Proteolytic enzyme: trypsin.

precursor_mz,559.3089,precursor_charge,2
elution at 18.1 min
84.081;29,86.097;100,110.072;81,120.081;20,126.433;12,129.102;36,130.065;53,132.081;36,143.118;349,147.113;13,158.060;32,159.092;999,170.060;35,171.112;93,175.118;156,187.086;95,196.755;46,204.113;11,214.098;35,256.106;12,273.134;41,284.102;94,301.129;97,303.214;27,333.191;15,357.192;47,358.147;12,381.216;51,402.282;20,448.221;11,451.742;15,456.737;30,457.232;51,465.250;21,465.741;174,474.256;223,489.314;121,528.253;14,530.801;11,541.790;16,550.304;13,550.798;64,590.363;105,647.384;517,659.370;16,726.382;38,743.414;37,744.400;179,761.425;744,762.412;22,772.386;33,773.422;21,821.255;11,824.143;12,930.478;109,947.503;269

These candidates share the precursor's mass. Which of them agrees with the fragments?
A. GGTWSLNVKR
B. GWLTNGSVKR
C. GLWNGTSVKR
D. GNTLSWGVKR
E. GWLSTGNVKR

C, which is GLWNGTSVKR.

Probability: 0.99
Assigned peaks: 84.081 [immonium K-NH3], 86.097 [immonium L/I], 143.118 [a2], 159.092 [immonium W], 171.112 [b2], 175.118 [y1], 273.134 [internal-WN-CO], 301.129 [internal-WN], 303.214 [y2], 357.192 [b3], 381.216 [y7++], 402.282 [y3], 465.250 [y8-H2O++], 465.741 [y8-NH3++], 474.256 [y8++], 489.314 [y4], 528.253 [b5], 530.801 [y9++], 550.304 [precursor-H2O++], 550.798 [precursor-NH3++], 590.363 [y5], 647.384 [y6], 743.414 [y7-H2O], 744.400 [y7-NH3], 761.425 [y7], 930.478 [y8-NH3], 947.503 [y8]